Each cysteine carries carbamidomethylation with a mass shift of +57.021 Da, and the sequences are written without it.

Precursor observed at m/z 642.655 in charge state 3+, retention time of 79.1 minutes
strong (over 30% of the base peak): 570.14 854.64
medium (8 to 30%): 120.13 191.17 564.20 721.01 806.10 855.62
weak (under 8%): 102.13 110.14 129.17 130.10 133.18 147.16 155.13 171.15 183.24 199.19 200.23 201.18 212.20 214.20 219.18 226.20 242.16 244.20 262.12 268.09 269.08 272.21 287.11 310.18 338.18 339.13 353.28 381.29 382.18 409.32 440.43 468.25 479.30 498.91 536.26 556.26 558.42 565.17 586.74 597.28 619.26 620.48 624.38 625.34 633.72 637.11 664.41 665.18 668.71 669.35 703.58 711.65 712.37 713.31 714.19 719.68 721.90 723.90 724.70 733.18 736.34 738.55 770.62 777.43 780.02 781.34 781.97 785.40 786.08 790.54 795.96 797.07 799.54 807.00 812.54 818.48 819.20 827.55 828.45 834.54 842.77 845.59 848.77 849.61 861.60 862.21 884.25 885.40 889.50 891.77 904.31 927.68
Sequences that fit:
1) AFPGIISEDFSEKKDDK, probability 0.99
Mods: none; Elemental formula: C86H132N20O30; Monoisotopic mass: 1924.9418 Da; Intensity explained: 51%; Bond coverage: 8 of 16; Measured neutral mass: 1924.943 Da; Order taken from the database: A1-F2, S7-D9, F10-D15
Marked peaks: 570.14: y15+++, 854.64: y15++, 806.10: y14++, 191.17: a2+, 564.20: y15-H2O+++, 721.01: y12++, 120.13: imm(F), 664.41: y11++, 777.43: y13++, 262.12: y2+, 219.18: b2+, 498.91: y8++, 147.16: y1+

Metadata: Peptides were produced with trypsin as the protease. Fragmentation technique: HCD. Fragment masses are of low resolution, good to about 0.5 m/z.